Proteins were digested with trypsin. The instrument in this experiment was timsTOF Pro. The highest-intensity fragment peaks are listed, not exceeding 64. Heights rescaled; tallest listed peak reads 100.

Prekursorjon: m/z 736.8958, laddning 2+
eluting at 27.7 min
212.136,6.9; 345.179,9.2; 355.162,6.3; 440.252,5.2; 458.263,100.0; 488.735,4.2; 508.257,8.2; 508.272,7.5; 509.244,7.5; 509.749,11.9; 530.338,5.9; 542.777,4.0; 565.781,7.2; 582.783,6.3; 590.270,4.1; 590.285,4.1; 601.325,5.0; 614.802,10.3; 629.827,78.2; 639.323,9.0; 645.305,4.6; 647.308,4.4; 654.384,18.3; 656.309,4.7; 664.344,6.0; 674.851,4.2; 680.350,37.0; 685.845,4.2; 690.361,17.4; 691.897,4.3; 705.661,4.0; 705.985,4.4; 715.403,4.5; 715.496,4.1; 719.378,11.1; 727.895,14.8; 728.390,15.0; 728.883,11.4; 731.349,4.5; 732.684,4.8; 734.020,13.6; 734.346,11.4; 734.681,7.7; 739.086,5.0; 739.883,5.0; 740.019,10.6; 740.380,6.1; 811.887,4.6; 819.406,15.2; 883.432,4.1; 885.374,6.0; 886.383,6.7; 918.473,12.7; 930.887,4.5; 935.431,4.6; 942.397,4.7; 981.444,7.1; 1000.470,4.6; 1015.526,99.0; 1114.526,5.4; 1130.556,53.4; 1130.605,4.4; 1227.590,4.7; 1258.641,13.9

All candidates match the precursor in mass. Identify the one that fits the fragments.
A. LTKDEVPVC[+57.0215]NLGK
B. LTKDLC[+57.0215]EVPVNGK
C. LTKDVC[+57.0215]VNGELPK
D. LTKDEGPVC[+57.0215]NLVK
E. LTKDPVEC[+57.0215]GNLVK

E, i.e. LTKDPVEC[+57.0215]GNLVK. Per candidate, the matched b and y ions number 9 for A, 8 for B, 8 for C, 11 for D and 16 for E.

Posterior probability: 99%
Peak identities:
530.338  y5
690.361  y6
819.406  y7
918.473  y8
1015.526  y9
508.272  y9(2+)
1130.556  y10
565.781  y10(2+)
1258.641  y11
629.827  y11(2+)
680.350  y12(2+)
458.263  b4
654.384  b6
1000.470  b9
1114.526  b10
1227.590  b11
440.252  b4-18
727.895  parent-18(2+)
728.390  parent-17(2+)
345.179  internal-TKD